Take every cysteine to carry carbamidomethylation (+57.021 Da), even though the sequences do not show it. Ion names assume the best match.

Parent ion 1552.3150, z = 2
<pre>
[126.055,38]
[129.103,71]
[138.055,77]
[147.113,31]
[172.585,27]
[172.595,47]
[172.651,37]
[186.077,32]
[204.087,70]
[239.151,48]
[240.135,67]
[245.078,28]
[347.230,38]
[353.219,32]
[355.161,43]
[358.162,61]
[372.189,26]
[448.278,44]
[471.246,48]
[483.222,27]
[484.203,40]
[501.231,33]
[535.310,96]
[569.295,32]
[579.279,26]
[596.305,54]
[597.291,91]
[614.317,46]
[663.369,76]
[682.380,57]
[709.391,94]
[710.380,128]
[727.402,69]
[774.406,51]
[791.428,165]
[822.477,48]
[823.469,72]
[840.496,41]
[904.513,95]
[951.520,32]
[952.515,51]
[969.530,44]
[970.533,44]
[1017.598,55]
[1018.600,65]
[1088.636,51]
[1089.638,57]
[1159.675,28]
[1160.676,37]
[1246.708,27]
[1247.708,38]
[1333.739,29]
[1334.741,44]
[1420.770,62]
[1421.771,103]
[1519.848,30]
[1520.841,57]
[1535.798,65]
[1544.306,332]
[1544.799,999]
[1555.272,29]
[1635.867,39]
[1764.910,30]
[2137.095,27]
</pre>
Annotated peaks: 147.113 (y1 +K) | 347.230 (y3 +TV) | 448.278 (y4 +T) | 535.310 (y5 +S) | 663.369 (y6 +Q) | 791.428 (y7 +Q) | 904.513 (y8 +I) | 1017.598 (y9 +L) | 1088.636 (y10 +A) | 1159.675 (y11 +A) | 1246.708 (y12 +S) | 1333.739 (y13 +S) | 1420.770 (y14 +S) | 1519.848 (y15 +V) | 372.189 (b3 +QKD) | 501.231 (b4 +E) | 614.317 (b5 +L) | 727.402 (b6 +I) | 969.530 (b8 +IE) | 129.103 (y1-H2O) | 774.406 (y7-NH3) | 239.151 (b2-H2O) | 240.135 (b2-NH3) | 355.161 (b3-NH3) | 483.222 (b4-H2O) | 484.203 (b4-NH3) | 596.305 (b5-H2O) | 597.291 (b5-NH3) | 709.391 (b6-H2O) | 710.380 (b6-NH3) | 822.477 (b7-H2O) | 951.520 (b8-H2O) | 245.078 (internal DE) | 358.162 (internal DEL) | 471.246 (internal DELI) | 970.533 (b8 13C) | 1018.600 (y9 13C) | 1089.638 (y10 13C) | 1160.676 (y11 13C) | 1247.708 (y12 13C) | 1334.741 (y13 13C) | 1421.771 (y14 13C)
Assignment: QKDELIIEGNSLEDVSSSAALIQQSTTVK, probability 99%
Modified residues: none; Elemental formula: C131H223N35O51; Precursor mass error: +7.2 ppm; Explained intensity: 52%; Bond coverage: 19 of 28; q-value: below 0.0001; Species: Bombyx mori; Neutral mass: 3102.615 Da; Residues the ladder does not order: Q1-D3, I7-E8, G9-D14, T27-V28

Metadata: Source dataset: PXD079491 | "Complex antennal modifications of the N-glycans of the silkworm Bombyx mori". The sample was sourced from Bombyx mori. The digesting enzyme was trypsin. The instrument was Q Exactive HF, and the fragmentation method was HCD.